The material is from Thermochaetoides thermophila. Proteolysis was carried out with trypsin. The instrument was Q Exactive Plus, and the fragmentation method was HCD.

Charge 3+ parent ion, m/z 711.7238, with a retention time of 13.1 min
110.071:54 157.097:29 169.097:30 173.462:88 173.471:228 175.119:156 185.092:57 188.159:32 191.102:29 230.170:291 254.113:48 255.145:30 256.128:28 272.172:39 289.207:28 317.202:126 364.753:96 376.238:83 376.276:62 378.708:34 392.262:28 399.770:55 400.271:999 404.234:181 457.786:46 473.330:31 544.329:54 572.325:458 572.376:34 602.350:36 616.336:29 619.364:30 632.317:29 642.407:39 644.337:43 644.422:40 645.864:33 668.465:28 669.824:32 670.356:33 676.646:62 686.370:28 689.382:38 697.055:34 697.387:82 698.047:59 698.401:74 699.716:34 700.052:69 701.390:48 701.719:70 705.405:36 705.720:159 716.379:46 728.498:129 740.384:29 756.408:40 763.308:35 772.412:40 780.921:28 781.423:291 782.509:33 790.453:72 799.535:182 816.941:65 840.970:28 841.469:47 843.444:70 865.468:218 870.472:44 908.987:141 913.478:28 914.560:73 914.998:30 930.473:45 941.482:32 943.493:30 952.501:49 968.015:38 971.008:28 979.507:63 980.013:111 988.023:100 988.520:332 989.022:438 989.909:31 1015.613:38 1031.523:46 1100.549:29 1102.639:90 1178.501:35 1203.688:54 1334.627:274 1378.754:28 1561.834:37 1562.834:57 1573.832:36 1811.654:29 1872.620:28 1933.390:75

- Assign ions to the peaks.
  {"y1+ +R": 175.119, "y4+ +PVK[TMT6plex]": 728.498, "y4++": 364.753, "y5+ +A": 799.535, "y5++": 400.271, "y6+ +D": 914.560, "y6++": 457.786, "y7+ +T": 1015.613, "y8+ +S": 1102.639, "y9+ +T": 1203.688, "y9++": 602.350, "y10++ +S": 645.864, "y11++ +S": 689.382, "y13+ +PS": 1561.834, "y13++": 781.423, "y14++ +A": 816.941, "y15++ +P": 865.468, "y16++ +S": 908.987, "b1+ +[TMT6plex]-S": 317.202, "b2+ +S": 404.234, "b4+ +PA": 572.325, "b6+ +PS": 756.408, "b7+ +S": 843.444, "b8+ +S": 930.473, "b9+ +T": 1031.523, "b12+ +STD": 1334.627, "y5-NH3+": 782.509, "y13-H2O++": 772.412, "b10-H2O+": 1100.549, "a1+": 289.207, "a2+": 376.238, "a4+": 544.329, "p-H2O+++": 705.720, "internal SP-CO": 157.097, "internal PA": 169.097, "internal SP": 185.092, "internal SPA": 256.128, "tag ion": 230.170, "y13+ iso1": 1562.834}

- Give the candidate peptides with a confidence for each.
  [TMT6plex]-SSPAPSSSTSTDAPVK[TMT6plex]R
Match confidence: firm, 99%